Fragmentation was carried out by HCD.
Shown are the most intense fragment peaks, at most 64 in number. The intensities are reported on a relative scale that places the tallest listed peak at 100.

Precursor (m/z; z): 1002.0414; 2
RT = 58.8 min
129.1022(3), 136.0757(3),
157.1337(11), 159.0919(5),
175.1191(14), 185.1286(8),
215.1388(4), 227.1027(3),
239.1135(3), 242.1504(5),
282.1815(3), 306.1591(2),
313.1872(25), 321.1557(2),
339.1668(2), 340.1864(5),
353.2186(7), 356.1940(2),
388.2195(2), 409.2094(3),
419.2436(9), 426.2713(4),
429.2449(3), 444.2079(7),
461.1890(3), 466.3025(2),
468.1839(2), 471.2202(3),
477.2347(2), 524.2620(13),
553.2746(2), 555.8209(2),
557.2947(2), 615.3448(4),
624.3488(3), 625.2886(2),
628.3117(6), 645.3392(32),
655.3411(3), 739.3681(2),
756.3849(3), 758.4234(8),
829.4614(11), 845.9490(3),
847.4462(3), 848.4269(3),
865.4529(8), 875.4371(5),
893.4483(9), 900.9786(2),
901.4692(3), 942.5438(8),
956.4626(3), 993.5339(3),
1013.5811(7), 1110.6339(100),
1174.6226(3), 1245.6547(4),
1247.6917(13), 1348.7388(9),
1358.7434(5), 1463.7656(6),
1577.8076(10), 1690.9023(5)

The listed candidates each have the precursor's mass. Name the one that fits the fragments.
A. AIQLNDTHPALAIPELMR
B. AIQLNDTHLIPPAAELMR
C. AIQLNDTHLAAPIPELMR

The answer is A.

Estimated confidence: 99%
Peak labels: 157.13 is a2, 175.12 is y1, 185.13 is b2, 227.10 is internal PE, 239.11 is internal TH, 242.15 is internal IQ, 282.18 is internal PAL, 306.16 is y2, 313.19 is b3, 340.19 is internal IPE, 353.22 is internal PALA, 356.19 is internal QLN, 419.24 is y3, 426.27 is b4, 444.21 is internal LNDT, 466.30 is internal PALAI, 468.18 is internal NDTH, 471.22 is internal QLND, 555.82 is y10²⁺, 615.34 is y11-H2O²⁺, 624.35 is y11²⁺, 628.31 is y5-NH3, 645.34 is y5, 655.34 is b6, 739.37 is b7-NH3, 756.38 is b7, 758.42 is y6, 829.46 is y7, 845.95 is y15²⁺, 865.45 is a8, 875.44 is b8-H2O, 893.45 is b8, 900.98 is y16-H2O²⁺, 901.47 is y16-NH3²⁺, 942.54 is y8, 993.53 is precursor-NH3²⁺, 1013.58 is y9, 1110.63 is y10, 1174.62 is b11, 1245.65 is b12, 1247.69 is y11, 1348.74 is y12, 1358.74 is b13, 1463.77 is y13, 1577.81 is y14, 1690.90 is y15